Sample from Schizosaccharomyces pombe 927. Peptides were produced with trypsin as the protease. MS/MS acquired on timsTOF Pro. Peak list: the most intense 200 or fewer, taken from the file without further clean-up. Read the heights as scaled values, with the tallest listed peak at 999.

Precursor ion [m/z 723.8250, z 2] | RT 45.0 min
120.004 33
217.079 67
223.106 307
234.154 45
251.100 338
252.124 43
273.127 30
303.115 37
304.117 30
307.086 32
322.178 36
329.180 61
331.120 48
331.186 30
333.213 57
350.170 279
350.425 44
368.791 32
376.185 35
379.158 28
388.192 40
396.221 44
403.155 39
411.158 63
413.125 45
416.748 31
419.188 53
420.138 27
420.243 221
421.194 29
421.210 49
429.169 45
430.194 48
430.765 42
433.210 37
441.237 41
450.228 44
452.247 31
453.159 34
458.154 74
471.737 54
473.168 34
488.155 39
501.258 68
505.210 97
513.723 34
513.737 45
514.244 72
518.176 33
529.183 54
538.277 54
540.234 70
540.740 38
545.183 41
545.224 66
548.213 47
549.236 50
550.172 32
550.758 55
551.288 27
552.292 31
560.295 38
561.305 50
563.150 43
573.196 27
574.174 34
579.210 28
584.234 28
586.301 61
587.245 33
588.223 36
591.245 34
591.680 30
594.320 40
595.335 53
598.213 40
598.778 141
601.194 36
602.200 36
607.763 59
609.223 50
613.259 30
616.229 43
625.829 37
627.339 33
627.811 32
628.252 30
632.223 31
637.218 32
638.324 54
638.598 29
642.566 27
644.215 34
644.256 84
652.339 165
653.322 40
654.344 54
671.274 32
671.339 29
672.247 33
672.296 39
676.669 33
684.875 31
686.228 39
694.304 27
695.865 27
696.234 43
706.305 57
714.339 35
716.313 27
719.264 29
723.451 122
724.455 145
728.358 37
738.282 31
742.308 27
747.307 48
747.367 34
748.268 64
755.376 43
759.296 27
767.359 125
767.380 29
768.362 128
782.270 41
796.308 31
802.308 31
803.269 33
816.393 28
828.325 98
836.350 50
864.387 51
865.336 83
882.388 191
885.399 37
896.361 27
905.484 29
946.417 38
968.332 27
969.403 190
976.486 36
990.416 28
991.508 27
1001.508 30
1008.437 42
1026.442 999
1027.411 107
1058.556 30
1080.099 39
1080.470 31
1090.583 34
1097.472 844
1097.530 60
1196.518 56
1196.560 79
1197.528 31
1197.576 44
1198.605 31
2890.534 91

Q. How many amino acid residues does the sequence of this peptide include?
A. Its length is 14 residues.

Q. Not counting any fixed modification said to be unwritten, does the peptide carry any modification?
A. No reportable modification.

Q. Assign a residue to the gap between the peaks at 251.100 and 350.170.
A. The difference is 99.070, which corresponds to valine (V), residue mass 99.068.

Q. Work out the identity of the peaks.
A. 223.11 = a2, 251.10 = b2, 322.18 = a3, 333.21 = y3, 350.17 = b3, 420.24 = y4, 421.21 = b4, 505.21 = y10-NH3++, 513.72 = y10++, 540.23 = y11-H2O++, 540.74 = y11-H2O++ isotope, 549.24 = y11++, 551.29 = y5, 598.78 = y12++, 652.34 = y6, 767.36 = y7, 864.39 = y8-H2O, 882.39 = y8, 896.36 = b9, 969.40 = y9, 1008.44 = y10-H2O, 1026.44 = y10, 1027.41 = b10, 1080.47 = y11-NH3, 1097.47 = y11, 1196.56 = y12

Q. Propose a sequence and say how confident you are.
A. SYVAGSDDTMSVSK
Est. probability: 99%

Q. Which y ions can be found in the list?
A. y3, y4, y5, y6, y7, y8, y9, y10, y11 and y12.

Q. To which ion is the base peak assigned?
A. What appears at m/z 1026.442 is y10, namely the last 10 residues (GSDDTMSVSK), charge 1+.